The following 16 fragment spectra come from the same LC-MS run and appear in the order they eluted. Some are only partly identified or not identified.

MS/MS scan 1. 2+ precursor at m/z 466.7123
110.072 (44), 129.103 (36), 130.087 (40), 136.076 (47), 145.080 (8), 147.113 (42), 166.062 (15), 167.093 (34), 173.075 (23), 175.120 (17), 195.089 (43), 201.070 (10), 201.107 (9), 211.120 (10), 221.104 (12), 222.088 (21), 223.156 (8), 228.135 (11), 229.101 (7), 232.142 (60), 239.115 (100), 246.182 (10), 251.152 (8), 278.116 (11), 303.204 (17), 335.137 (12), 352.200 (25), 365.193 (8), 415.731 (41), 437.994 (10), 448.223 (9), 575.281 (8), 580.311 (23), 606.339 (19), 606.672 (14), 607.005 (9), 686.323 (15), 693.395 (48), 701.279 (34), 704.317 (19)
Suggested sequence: M(ox)VE(-h2o)EVDGR
Confidence: tentative, 45%
Other possibilities: anything else (tentative, 55%)
Neutral mass: 931.410 Da
Assigned peaks: 175.120 (y_1) | 229.101 (b_2-H2O) | 232.142 (y_2) | 575.281 (y_5) | 701.279 (b_6)

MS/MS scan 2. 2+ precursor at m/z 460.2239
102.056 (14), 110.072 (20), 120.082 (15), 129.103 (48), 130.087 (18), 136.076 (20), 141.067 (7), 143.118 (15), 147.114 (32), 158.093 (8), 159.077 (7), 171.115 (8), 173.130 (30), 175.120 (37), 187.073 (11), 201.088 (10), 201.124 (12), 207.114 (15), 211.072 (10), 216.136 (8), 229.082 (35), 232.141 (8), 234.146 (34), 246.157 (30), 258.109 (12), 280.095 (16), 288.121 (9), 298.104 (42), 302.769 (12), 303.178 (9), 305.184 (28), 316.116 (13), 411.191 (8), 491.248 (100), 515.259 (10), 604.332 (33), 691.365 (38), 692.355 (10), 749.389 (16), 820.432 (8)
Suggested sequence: (fo)-EASLGEASK
Confidence: fairly confident, 85%
Other possibilities: anything else (doubtful, 15%)
Calculated monoisotopic mass: 918.4294 Da | Neutral mass: 918.433 Da
Assigned peaks: 102.056 (imm E) | 129.103 (y_1-H2O) | 130.087 (y_1-NH3) | 141.067 (int AS-H2O) | 143.118 (int LG-CO) | 147.114 (y_1) | 159.077 (int AS) | 171.115 (int LG) | 173.130 (int SL-CO) | 187.073 (int GE) | 201.088 (a_2) | 201.124 (int SL) | 211.072 (b_2-H2O) | 216.136 (y_2-H2O) | 229.082 (b_2) | 234.146 (y_2) | 258.109 (int GEA) | 288.121 (a_3) | 298.104 (b_3-H2O) | 305.184 (y_3) | 316.116 (b_3) | 411.191 (b_4-H2O) | 491.248 (y_5) | 604.332 (y_6) | 691.365 (y_7)

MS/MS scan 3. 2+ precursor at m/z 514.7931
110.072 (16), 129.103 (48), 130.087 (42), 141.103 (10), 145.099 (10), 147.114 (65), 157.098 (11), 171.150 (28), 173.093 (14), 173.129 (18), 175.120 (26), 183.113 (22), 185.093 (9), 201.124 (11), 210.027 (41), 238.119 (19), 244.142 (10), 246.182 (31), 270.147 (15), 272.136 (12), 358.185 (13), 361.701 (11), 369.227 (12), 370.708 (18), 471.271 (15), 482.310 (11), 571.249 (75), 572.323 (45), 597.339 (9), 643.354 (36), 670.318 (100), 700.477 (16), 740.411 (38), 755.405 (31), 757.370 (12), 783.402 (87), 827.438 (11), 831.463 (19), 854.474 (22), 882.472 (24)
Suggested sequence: (fo)-SRPSDVIVK
Confidence: tentative, 45%
Other possibilities: S(fo)RPSDVIVK (doubtful, 15%); SRPS(fo)DVIVK (doubtful, 10%); anything else (doubtful, 30%)
Neutral mass: 1027.572 Da
Assigned peaks, assuming the first: 129.103 (y_1-H2O) | 130.087 (y_1-NH3) | 147.114 (y_1) | 157.098 (int PS-CO) | 185.093 (int PS) | 244.142 (a_2) | 246.182 (y_2) | 272.136 (b_2) | 571.249 (b_5) | 670.318 (b_6) | 755.405 (a_7) | 783.402 (b_7) | 854.474 (a_8) | 882.472 (b_8)

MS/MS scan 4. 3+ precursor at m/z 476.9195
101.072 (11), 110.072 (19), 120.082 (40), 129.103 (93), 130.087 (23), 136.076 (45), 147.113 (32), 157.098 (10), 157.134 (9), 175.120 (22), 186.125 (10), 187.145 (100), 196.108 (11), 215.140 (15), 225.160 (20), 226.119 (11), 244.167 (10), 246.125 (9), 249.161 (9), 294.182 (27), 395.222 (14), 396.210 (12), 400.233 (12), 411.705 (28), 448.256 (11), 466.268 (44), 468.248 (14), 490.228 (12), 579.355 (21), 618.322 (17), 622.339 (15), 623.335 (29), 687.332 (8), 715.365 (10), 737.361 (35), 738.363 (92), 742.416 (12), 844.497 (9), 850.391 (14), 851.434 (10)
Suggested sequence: (fo)-SKGKEEYIATFK
Confidence: leaning, 65%
Other possibilities: SK(fo)GKEEYIATFK (doubtful, 10%); SKGK(fo)EEYIATFK (doubtful, 10%); anything else (doubtful, 15%)
Neutral mass: 1427.737 Da
Assigned peaks, assuming the first: 120.082 (imm F) | 129.103 (y_1-H2O) | 130.087 (y_1-NH3) | 136.076 (imm Y) | 147.113 (y_1) | 226.119 (b_2-H2O) | 294.182 (y_2) | 448.256 (y_4-H2O) | 466.268 (y_4) | 579.355 (y_5) | 687.332 (b_6) | 742.416 (y_6) | 850.391 (b_7)

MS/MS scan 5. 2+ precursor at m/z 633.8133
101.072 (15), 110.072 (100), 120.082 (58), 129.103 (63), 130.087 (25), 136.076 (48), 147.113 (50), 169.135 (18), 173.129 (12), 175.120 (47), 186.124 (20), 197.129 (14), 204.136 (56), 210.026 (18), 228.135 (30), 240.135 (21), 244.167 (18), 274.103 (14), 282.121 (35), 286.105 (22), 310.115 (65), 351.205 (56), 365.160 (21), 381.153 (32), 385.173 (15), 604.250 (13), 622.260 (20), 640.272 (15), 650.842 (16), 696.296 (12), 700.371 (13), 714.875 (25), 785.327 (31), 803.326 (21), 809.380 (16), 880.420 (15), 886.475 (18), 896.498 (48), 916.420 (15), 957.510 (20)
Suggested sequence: (fo)-SGHAGTTYIFGK
Confidence: leaning, 75%
Other possibilities: S(fo)GHAGTTYIFGK (doubtful, 10%); anything else (doubtful, 15%)
Neutral mass: 1265.612 Da
Assigned peaks, assuming the first: 110.072 (imm H) | 120.082 (imm F) | 129.103 (y_1-H2O) | 130.087 (y_1-NH3) | 136.076 (imm Y) | 147.113 (y_1) | 186.124 (y_2-H2O) | 204.136 (y_2) | 282.121 (a_3) | 310.115 (b_3) | 351.205 (y_3) | 381.153 (b_4) | 622.260 (b_7-H2O) | 640.272 (b_7) | 785.327 (b_8-H2O) | 803.326 (b_8) | 886.475 (y_8) | 916.420 (b_9) | 957.510 (y_9)

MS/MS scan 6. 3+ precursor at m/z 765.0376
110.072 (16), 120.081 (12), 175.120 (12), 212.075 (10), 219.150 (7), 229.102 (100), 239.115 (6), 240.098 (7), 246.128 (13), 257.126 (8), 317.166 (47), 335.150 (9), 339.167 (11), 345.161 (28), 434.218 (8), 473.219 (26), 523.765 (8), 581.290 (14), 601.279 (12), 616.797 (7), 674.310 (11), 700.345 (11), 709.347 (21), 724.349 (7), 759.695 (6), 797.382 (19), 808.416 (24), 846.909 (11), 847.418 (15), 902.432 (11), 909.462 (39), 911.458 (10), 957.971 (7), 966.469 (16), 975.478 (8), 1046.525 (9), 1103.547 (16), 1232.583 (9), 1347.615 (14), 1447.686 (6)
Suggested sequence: no reliable match
Neutral mass: 2292.091 Da

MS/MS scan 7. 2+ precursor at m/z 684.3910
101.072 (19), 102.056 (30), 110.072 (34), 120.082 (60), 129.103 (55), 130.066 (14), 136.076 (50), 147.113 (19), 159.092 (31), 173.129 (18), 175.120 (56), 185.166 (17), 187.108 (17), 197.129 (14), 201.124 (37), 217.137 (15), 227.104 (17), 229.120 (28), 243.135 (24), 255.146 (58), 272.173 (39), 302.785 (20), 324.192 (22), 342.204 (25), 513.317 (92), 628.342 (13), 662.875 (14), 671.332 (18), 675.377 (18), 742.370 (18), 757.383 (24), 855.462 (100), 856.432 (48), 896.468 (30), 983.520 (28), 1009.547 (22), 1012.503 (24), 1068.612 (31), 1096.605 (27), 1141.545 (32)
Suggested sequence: (fo)-LTVLREDQIPR
Confidence: fairly confident, 85%
Other possibilities: anything else (doubtful, 15%)
Calculated monoisotopic mass: 1366.7569 Da | Neutral mass: 1366.767 Da
Assigned peaks: 101.072 (imm Q) | 102.056 (imm E) | 173.129 (int TV-CO) | 175.120 (y_1) | 201.124 (int TV) | 243.135 (b_2) | 255.146 (y_2-NH3) | 272.173 (y_2) | 324.192 (b_3-H2O) | 342.204 (b_3) | 513.317 (y_4) | 628.342 (y_5) | 675.377 (p-H2O^2) | 757.383 (y_6) | 855.462 (b_7) | 896.468 (y_7-NH3) | 983.520 (b_8) | 1009.547 (y_8-NH3) | 1068.612 (a_9) | 1096.605 (b_9)

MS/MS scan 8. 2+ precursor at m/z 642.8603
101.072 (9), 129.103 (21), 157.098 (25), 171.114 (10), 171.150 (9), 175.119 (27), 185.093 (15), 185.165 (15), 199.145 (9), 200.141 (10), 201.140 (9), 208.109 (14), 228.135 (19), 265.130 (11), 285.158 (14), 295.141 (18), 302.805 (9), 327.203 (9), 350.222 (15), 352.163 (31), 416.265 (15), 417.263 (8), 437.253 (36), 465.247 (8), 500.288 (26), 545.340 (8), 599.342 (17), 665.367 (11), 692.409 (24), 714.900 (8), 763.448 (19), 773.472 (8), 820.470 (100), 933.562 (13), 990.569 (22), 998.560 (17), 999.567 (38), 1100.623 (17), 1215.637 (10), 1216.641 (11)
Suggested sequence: unassigned
Neutral mass: 1283.706 Da

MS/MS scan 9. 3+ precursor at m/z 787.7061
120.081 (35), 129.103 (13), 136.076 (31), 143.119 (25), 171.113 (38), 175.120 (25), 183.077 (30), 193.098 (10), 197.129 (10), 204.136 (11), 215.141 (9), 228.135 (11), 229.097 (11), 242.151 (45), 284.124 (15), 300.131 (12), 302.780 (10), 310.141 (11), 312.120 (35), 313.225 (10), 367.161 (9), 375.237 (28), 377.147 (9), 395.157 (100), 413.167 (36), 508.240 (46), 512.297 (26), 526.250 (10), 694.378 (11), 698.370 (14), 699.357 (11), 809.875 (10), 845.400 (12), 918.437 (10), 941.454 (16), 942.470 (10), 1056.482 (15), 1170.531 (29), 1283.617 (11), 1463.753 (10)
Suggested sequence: (fo)-GPETLFAGYNLNDNEWHTVR
Confidence: fairly confident, 90%
Other possibilities: none
Calculated monoisotopic mass: 2360.0822 Da | Neutral mass: 2360.096 Da
Assigned peaks: 120.081 (imm F) | 136.076 (imm Y) | 175.120 (y_1) | 183.077 (b_2) | 197.129 (int TL-H2O) | 215.141 (int TL) | 228.135 (int NL) | 284.124 (a_3) | 312.120 (b_3) | 375.237 (y_3) | 395.157 (b_4-H2O) | 413.167 (b_4) | 508.240 (b_5-H2O) | 512.297 (y_4) | 526.250 (b_5) | 698.370 (y_5) | 918.437 (y_15^2) | 941.454 (y_7) | 1056.482 (y_8) | 1170.531 (y_9) | 1283.617 (y_10)

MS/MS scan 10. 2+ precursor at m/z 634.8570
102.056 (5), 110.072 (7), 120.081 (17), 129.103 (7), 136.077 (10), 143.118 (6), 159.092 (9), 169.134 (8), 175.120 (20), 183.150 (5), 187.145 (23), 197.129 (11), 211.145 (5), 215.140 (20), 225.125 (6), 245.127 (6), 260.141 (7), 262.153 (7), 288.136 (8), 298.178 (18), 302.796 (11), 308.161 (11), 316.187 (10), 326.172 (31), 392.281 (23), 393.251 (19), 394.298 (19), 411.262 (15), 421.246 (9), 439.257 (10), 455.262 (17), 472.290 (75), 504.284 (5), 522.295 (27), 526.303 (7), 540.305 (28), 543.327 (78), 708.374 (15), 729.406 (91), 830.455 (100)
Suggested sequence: E(-h2o)LTITWAPLSR
Confidence: tentative, 45%
Other possibilities: ELT(-h2o)ITWAPLSR (tentative, 40%)
Neutral mass: 1267.699 Da
Assigned peaks, assuming the first: 159.092 (imm W) | 175.120 (y_1) | 183.150 (int PL-CO) | 187.145 (int LT-CO) | 197.129 (a_2) | 211.145 (int PL) | 215.140 (int LT) | 225.125 (b_2) | 245.127 (y_2-NH3) | 260.141 (int TW-CO) | 262.153 (y_2) | 288.136 (int TW) | 298.178 (a_3) | 308.161 (b_3-H2O) | 316.187 (int TIT) | 326.172 (b_3) | 411.262 (a_4) | 421.246 (b_4-H2O) | 439.257 (b_4) | 455.262 (y_4-NH3) | 472.290 (y_4) | 522.295 (b_5-H2O) | 526.303 (y_5-NH3) | 540.305 (b_5) | 543.327 (y_5) | 708.374 (b_6-H2O) | 729.406 (y_6) | 830.455 (y_7)

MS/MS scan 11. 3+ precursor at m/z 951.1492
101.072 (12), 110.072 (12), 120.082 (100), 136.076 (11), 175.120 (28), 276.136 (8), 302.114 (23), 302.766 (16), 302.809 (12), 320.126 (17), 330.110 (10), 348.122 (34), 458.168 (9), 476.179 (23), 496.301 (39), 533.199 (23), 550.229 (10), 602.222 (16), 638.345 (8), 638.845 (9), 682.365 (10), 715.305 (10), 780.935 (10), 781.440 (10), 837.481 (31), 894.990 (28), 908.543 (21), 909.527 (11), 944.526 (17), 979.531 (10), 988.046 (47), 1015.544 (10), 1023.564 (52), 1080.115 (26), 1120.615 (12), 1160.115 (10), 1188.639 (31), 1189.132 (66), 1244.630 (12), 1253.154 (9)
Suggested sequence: (fo)-DGFQGC(cam)LASVDLNGRLPDLIADALHR
Confidence: fairly confident, 85%
Other possibilities: anything else (doubtful, 15%)
Calculated monoisotopic mass: 2850.4083 Da | Neutral mass: 2850.426 Da
Assigned peaks: 101.072 (imm Q) | 110.072 (imm H) | 120.082 (imm F) | 175.120 (y_1) | 276.136 (int FQ) | 320.126 (a_3) | 330.110 (b_3-H2O) | 348.122 (b_3) | 458.168 (b_4-H2O) | 476.179 (b_4) | 496.301 (y_4) | 533.199 (b_5) | 682.365 (y_6) | 780.935 (y_14^2) | 781.440 (y_14^2 iso1) | 837.481 (y_15^2) | 894.990 (y_16^2) | 908.543 (y_8) | 944.526 (y_17^2) | 979.531 (y_18-NH3^2) | 988.046 (y_18^2) | 1023.564 (y_9) | 1080.115 (y_20^2) | 1120.615 (y_10) | 1160.115 (y_21^2) | 1188.639 (y_22^2) | 1189.132 (y_22^2 iso1)

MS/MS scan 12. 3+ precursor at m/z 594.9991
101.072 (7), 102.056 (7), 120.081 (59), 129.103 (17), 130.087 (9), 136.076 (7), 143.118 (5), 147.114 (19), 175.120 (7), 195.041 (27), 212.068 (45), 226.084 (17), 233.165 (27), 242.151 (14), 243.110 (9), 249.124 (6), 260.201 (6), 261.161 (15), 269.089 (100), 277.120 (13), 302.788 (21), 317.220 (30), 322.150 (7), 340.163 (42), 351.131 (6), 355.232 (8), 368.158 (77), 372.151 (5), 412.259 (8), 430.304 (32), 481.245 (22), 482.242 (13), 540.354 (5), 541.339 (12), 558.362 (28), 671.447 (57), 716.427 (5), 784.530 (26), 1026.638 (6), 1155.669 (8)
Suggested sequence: N(-nh3)NGVLFENQLLQIGLK
Confidence: doubtful, 35%
Other possibilities: NN(-nh3)GVLFENQLLQIGLK (doubtful, 35%); anything else (doubtful, 30%)
Neutral mass: 1781.975 Da
Assigned peaks, assuming the first: 101.072 (imm Q) | 102.056 (imm E) | 120.081 (imm F) | 129.103 (y_1-H2O) | 130.087 (y_1-NH3) | 147.114 (y_1) | 195.041 (b_2-NH3) | 212.068 (b_2) | 233.165 (int LF-CO) | 242.151 (int QL) | 243.110 (int NQ) | 249.124 (int FE-CO) | 260.201 (y_2) | 261.161 (int LF) | 269.089 (b_3) | 277.120 (int FE) | 317.220 (y_3) | 340.163 (a_4) | 351.131 (b_4-NH3) | 368.158 (b_4) | 372.151 (int ENQ) | 412.259 (int LQIG) | 430.304 (y_4) | 481.245 (b_5) | 541.339 (y_5-NH3) | 558.362 (y_5) | 671.447 (y_6) | 784.530 (y_7) | 1026.638 (y_9) | 1155.669 (y_10)

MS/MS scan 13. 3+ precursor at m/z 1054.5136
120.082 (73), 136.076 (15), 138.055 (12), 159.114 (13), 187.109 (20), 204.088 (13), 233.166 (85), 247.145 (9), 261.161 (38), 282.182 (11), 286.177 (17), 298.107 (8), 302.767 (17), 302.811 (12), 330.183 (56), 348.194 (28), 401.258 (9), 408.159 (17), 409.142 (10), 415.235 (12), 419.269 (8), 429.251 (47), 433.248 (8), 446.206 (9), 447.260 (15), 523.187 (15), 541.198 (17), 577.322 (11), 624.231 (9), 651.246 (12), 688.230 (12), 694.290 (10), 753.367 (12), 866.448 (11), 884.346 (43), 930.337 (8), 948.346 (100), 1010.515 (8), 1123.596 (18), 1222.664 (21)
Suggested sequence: FISVVPSNFIGHLSGLVFNGQPYM(ox)DQC(triox)K
Confidence: doubtful, 35%
Other possibilities: anything else (leaning, 65%)
Neutral mass: 3160.519 Da
Assigned peaks: 120.082 (imm F) | 136.076 (imm Y) | 159.114 (int SV-CO) | 187.109 (int SV) | 233.166 (a_2) | 247.145 (int VF) | 261.161 (b_2) | 286.177 (int SVV) | 298.107 (y_2) | 330.183 (b_3-H2O) | 348.194 (b_3) | 408.159 (y_3-H2O) | 409.142 (y_3-NH3) | 419.269 (a_4) | 429.251 (b_4-H2O) | 446.206 (int PSNF) | 447.260 (b_4) | 523.187 (y_4-H2O) | 541.198 (y_4) | 624.231 (y_5-CH4SO) | 651.246 (int PYM(ox)DQ) | 688.230 (y_5) | 884.346 (y_7-CH4SO) | 930.337 (y_7-H2O) | 948.346 (y_7)

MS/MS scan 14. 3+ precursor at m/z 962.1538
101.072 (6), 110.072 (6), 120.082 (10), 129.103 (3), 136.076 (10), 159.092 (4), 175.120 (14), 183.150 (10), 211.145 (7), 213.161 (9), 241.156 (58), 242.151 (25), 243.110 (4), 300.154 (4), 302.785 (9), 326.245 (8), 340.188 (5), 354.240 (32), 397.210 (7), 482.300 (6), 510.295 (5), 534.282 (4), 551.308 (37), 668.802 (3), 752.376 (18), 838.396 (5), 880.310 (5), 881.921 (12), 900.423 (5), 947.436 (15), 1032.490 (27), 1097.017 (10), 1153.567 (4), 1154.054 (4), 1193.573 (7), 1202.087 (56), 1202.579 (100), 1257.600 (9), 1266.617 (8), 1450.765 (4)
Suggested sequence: (fo)-VILQPLEGIMGSDYINANYVDGYRR
Confidence: doubtful, 35%
Other possibilities: anything else (leaning, 65%)
Neutral mass: 2883.440 Da
Assigned peaks: 101.072 (imm Q) | 136.076 (imm Y) | 175.120 (y_1) | 183.150 (int PL-CO) | 211.145 (int PL) | 213.161 (a_2) | 241.156 (b_2) | 242.151 (int LQ) | 326.245 (a_3) | 340.188 (int PLE) | 354.240 (b_3) | 397.210 (int PLEG) | 482.300 (b_4) | 510.295 (int PLEGI) | 534.282 (y_4-NH3) | 551.308 (y_4) | 752.376 (y_12^2) | 881.921 (y_15^2) | 947.436 (y_16^2) | 1032.490 (y_18^2) | 1097.017 (y_19^2) | 1193.573 (y_21-NH3^2) | 1202.087 (y_21^2) | 1202.579 (y_21^2 iso1) | 1257.600 (y_22-NH3^2)

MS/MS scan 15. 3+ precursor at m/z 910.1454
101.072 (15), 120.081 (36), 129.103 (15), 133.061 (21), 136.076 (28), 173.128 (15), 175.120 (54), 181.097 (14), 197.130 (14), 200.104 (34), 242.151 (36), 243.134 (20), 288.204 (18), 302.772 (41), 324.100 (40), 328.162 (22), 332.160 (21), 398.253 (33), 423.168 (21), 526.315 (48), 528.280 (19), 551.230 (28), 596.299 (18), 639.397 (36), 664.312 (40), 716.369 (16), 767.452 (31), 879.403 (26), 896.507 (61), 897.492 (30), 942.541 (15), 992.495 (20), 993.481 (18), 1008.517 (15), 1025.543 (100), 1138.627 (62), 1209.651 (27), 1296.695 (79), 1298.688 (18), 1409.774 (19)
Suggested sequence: no confident match
Neutral mass: 2727.414 Da

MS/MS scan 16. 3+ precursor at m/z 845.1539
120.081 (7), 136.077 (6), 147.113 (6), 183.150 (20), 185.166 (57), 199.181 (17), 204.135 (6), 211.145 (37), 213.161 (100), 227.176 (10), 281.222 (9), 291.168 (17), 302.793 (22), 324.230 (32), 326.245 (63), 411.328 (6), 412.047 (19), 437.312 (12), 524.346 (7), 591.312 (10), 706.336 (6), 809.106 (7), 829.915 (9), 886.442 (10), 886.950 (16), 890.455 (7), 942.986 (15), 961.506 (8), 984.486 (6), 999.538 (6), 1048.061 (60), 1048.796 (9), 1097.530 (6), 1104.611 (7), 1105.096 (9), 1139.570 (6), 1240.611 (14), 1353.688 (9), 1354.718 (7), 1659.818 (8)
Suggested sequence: unidentified
Neutral mass: 2532.440 Da

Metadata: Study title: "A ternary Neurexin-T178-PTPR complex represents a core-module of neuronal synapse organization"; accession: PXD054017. The study covers Mus musculus and Rattus norvegicus. Peptides were produced with trypsin as the protease. Precursor fragmentation: HCD.